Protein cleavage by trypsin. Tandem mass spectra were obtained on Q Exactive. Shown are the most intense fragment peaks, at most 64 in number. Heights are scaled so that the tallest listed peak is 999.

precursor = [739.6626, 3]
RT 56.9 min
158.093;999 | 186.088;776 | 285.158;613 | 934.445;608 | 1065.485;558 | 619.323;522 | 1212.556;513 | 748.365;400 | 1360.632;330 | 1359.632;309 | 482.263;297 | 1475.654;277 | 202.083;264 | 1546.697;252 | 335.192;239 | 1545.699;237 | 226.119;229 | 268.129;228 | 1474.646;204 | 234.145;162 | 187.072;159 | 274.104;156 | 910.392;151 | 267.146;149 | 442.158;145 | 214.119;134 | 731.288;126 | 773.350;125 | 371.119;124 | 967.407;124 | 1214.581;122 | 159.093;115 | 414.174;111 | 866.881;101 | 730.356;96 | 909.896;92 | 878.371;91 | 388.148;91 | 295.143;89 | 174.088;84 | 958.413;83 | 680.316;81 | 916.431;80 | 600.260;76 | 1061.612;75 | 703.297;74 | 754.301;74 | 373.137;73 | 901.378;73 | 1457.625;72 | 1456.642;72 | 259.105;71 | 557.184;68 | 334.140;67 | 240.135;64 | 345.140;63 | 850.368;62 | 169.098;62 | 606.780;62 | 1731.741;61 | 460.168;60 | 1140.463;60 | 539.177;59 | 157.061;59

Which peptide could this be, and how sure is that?
NAVNSGEADFFMWEHFTSK (confident)

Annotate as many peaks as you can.
- y2, 234.15
- y3, 335.19
- y4, 482.26
- y5, 619.32
- y6, 748.37
- y7, 934.45
- y8, 1065.49
- y9, 1212.56
- y9++, 606.78
- y10, 1359.63
- y10++, 680.32
- y11, 1474.65
- y12, 1545.70
- y12++, 773.35
- y14, 1731.74
- y15++, 909.90
- b2, 186.09
- b3, 285.16
- y3-H2O++, 159.09
- y6-H2O, 730.36
- y7-H2O, 916.43
- y11-H2O, 1456.64
- y11-NH3, 1457.63
- y15-NH3++, 901.38
- y16-NH3++, 958.41
- b3-H2O, 267.15
- b3-NH3, 268.13
- a2, 158.09
- int(NS-CO), 174.09
- int(GE), 187.07
- int(NS), 202.08
- int(VN), 214.12
- int(NSG), 259.11
- int(SGE), 274.10
- int(FF), 295.14
- int(ADF), 334.14
- int(SGEA), 345.14
- int(GEAD), 373.14
- int(NSGE), 388.15
- int(WEHF), 600.26
- y15++ 13C, 910.39
- y10 13C, 1360.63
- y11 13C, 1475.65
- y12 13C, 1546.70

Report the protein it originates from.
Ca3427-like PBP 2 domain-containing protein (MDCFG202_LOCUS546024, A0A9N8RPV2, Gibberella zeae), residues 302 to 320 (not unique: other genes encoding it, 1).

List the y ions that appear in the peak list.
y2, y3, y4, y5, y6, y7, y8, y9, y10, y11, y12, y14 and y15.